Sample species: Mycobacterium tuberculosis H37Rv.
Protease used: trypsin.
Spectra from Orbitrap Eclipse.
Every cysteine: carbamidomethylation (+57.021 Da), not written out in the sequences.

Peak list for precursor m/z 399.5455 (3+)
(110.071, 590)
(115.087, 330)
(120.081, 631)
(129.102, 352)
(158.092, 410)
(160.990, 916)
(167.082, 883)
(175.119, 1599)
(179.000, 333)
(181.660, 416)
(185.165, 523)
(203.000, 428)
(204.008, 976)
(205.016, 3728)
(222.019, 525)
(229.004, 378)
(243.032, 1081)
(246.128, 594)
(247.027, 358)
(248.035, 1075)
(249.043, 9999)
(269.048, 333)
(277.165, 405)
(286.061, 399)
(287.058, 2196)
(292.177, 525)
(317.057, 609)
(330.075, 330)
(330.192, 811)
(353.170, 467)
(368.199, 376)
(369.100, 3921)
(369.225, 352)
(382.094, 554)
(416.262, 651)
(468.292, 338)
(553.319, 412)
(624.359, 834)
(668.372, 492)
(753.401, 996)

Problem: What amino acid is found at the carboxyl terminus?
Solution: R (arginine).

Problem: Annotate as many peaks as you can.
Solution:
175.119,y(1) +R
416.262,y(3) +LQ
553.319,y(4) +H
277.165,y(4)^2
624.359,y(5) +A
753.401,y(6) +E
158.092,y(1)-NH3
368.199,y(6)-H2O^2
110.071,H immonium

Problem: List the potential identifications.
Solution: ACLVEAHLQR, 0.99

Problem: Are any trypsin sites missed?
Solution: None present.

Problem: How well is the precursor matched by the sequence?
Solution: Theoretical m/z = 399.5450, thus error = +1.2 ppm.